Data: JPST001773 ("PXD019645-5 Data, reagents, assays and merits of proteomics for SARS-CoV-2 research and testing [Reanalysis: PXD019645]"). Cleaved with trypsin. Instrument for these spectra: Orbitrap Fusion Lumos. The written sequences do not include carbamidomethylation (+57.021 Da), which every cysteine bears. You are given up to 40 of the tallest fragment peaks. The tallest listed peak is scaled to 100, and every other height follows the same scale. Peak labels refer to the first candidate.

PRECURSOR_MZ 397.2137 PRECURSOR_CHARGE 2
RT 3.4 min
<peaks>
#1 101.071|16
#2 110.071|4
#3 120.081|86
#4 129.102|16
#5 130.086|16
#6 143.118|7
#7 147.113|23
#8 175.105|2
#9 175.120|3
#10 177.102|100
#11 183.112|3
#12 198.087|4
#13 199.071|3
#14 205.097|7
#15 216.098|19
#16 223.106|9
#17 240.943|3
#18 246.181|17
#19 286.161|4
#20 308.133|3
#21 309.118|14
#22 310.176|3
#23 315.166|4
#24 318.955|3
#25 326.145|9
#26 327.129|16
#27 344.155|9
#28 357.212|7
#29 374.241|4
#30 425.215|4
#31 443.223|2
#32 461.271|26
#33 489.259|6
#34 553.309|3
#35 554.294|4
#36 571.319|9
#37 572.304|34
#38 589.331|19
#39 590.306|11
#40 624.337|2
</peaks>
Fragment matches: 147.113 y1 +K; 246.181 y2 +V; 374.241 y3 +Q; 461.271 y4 +S; 589.331 y5 +Q; 205.097 b2 +GF; 129.102 y1-H2O; 130.086 y1-NH3; 357.212 y3-NH3; 571.319 y5-H2O; 572.304 y5-NH3; 286.161 y5-H2O++; 177.102 a2; 198.087 int(QS-H2O); 216.098 int(QS); 315.166 int(SQV); 326.145 int(QSQ-H2O); 344.155 int(QSQ); 443.223 int(QSQV); 101.071 immonium Q; 120.081 immonium F
Ranking:
  GFQSQVK: very strong
Modified residues: none | Elemental formula: C35H56N10O11 | Calculated mass: 792.4130 Da | Share of listed intensity explained: 81% | Bonds covered: 5 of 6 | Observed mass: 792.413 Da